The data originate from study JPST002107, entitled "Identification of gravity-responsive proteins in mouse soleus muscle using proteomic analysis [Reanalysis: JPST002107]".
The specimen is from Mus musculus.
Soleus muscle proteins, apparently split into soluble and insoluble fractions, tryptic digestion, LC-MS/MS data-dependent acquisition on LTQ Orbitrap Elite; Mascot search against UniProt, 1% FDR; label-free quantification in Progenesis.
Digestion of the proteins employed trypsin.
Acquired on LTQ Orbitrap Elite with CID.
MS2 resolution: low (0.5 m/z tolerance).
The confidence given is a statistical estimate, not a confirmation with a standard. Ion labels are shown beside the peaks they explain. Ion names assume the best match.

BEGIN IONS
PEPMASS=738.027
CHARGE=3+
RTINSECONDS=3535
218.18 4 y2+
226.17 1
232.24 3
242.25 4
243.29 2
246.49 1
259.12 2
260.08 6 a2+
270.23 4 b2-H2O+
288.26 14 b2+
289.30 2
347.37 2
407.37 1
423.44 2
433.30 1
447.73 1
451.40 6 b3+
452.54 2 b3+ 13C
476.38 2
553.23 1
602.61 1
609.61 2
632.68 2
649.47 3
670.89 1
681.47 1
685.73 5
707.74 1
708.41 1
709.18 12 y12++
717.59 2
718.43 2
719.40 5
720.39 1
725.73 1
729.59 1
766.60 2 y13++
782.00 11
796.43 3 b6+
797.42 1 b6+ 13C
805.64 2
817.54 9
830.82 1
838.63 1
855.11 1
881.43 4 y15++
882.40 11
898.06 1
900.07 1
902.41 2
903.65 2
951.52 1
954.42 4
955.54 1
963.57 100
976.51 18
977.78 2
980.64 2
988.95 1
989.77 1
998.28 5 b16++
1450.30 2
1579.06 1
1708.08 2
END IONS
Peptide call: TK(cm)YETDAIQRTEELEEAK
Chance of being right: 70%
Other contenders: -
Neutral mass: 2211.059 Da